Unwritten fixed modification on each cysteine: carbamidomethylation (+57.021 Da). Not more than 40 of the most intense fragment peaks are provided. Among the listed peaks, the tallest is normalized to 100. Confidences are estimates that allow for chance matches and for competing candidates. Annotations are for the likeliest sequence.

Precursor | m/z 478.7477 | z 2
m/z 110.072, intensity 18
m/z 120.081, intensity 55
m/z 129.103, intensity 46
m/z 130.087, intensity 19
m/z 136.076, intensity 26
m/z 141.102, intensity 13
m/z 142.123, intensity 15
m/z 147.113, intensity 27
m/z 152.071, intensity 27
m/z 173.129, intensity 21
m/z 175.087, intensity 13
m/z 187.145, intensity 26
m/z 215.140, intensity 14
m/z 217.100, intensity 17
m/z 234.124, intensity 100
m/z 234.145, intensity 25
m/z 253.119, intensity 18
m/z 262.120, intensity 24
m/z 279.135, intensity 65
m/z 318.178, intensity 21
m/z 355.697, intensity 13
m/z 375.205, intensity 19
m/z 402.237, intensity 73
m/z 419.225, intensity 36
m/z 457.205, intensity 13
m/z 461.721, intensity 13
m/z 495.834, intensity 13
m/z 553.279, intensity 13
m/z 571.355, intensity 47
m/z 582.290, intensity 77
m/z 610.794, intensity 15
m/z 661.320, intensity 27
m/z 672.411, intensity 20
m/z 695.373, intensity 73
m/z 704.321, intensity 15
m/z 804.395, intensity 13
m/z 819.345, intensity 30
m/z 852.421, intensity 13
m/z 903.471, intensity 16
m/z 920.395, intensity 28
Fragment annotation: immonium F (120.08), y1-H2O+ (129.10), y1-NH3+ (130.09), immonium Y (136.08), y1+ (147.11), a2+ (234.12), b2+ (262.12), y3+ (318.18), b3+ (375.21), y4+ (419.23), y5+ (582.29), y6+ (695.37)
ID: NFLYTNGK
Match probability: 0.99
Error: +4.7 ppm
Matched intensity: 45%
Precursor neutral mass: 955.481 Da
Residues the ladder does not order: N1-F2, N6-G7

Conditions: The sample is from Homo sapiens. Fragmentation technique: HCD.